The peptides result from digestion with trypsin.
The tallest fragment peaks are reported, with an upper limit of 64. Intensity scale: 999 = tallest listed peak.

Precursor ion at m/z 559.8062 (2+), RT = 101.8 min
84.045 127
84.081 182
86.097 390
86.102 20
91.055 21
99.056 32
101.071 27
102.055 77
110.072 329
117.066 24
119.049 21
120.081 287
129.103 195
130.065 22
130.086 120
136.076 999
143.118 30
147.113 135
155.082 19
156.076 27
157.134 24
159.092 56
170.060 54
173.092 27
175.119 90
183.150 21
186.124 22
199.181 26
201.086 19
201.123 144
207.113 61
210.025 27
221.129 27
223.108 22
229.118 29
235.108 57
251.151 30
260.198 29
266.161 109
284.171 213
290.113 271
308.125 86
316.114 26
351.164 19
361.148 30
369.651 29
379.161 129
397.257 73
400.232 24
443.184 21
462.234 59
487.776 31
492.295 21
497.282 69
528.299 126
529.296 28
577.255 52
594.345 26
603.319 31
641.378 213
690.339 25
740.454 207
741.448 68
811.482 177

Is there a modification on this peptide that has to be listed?
None.

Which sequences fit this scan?
GSYAVLMLHK (firm)

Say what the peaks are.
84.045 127 unassigned
84.081 182 imm K-17
86.097 390 imm L/I
86.102 20 unassigned
91.055 21 unassigned
99.056 32 unassigned
101.071 27 unassigned
102.055 77 unassigned
110.072 329 imm H
117.066 24 a(2)
119.049 21 unassigned
120.081 287 unassigned
129.103 195 y(1)-18
130.065 22 unassigned
130.086 120 y(1)-17
136.076 999 imm Y
143.118 30 unassigned
147.113 135 y(1)
155.082 19 unassigned
156.076 27 unassigned
157.134 24 unassigned
159.092 56 unassigned
170.060 54 unassigned
173.092 27 unassigned
175.119 90 unassigned
183.150 21 unassigned
186.124 22 unassigned
199.181 26 unassigned
201.086 19 unassigned
201.123 144 unassigned
207.113 61 YA-28 internal
210.025 27 unassigned
221.129 27 unassigned
223.108 22 unassigned
229.118 29 unassigned
235.108 57 YA internal
251.151 30 LH internal
260.198 29 unassigned
266.161 109 y(2)-18
284.171 213 y(2)
290.113 271 b(3)-18
308.125 86 b(3)
316.114 26 unassigned
351.164 19 a(4)
361.148 30 b(4)-18
369.651 29 unassigned
379.161 129 b(4)
397.257 73 y(3)
400.232 24 unassigned
443.184 21 unassigned
462.234 59 unassigned
487.776 31 y(8)^2
492.295 21 unassigned
497.282 69 unassigned
528.299 126 y(4)
529.296 28 unassigned
577.255 52 unassigned
594.345 26 unassigned
603.319 31 unassigned
641.378 213 y(5)
690.339 25 unassigned
740.454 207 y(6)
741.448 68 unassigned
811.482 177 y(7)